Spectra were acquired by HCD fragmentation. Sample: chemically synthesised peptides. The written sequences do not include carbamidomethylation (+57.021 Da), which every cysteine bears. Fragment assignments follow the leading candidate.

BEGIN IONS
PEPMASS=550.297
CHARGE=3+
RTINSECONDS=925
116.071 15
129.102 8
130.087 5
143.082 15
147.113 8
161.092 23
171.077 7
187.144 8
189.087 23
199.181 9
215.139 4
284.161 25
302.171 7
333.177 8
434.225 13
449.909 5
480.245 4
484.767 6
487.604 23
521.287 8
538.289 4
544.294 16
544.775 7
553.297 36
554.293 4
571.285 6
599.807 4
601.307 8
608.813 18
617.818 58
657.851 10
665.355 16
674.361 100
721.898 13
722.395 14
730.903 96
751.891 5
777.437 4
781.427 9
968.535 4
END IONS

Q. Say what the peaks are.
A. 147.113 [y1], 333.177 [y3], 434.225 [y4], 571.285 [y5], 968.535 [y8], 484.767 [y8++], 553.297 [y9++], 617.818 [y10++], 674.361 [y11++], 449.909 [y11+++], 730.903 [y12++], 487.604 [y12+++], 781.427 [y13++], 521.287 [y13+++], 189.087 [b2], 302.171 [b3], 544.294 [b5], 751.891 [b13++], 129.102 [y1-H2O], 130.087 [y1-NH3], 608.813 [y10-H2O++], 665.355 [y11-H2O++], 721.898 [y12-H2O++], 722.395 [y12-NH3++], 171.077 [b2-H2O], 284.161 [b3-H2O], 161.092 [a2], 187.144 [internal-TL-CO], 215.139 [internal-TL]

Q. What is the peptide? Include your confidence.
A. STLIEHQRIHTGEK (near certain, 99%)